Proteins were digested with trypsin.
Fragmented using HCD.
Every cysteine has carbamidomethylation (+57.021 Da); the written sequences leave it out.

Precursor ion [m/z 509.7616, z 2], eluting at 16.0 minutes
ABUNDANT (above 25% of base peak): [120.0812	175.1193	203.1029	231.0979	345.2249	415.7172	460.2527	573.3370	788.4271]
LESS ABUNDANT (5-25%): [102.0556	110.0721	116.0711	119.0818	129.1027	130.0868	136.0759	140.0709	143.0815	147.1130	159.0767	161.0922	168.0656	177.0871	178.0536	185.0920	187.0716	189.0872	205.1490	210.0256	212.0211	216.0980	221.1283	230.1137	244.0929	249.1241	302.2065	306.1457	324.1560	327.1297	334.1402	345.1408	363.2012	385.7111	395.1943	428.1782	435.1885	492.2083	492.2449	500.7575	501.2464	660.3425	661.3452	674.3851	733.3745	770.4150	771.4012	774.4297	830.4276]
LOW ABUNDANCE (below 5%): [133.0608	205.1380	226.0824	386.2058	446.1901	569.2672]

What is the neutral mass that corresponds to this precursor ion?
Taking the proton mass 1.00728 off the m/z and then multiplying by 2 gives 1017.509 Da.

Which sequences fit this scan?
TENTSIPTR 90% or TENTISPTR 5%

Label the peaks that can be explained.
175.1193 → y1
573.3370 → y5
674.3851 → y6
788.4271 → y7
231.0979 → b2
345.1408 → b3
446.1901 → b4
770.4150 → y7-H2O
771.4012 → y7-NH3
385.7111 → y7-H2O++
386.2058 → y7-NH3++
327.1297 → b3-H2O
428.1782 → b4-H2O
203.1029 → a2
500.7575 → p-H2O++
501.2464 → p-NH3++
102.0556 → immonium E

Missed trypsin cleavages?
Missed cleavages: none.

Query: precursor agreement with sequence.
The computed m/z is 509.7618; the error is therefore -0.4 ppm.

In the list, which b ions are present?
b2, b3 and b4.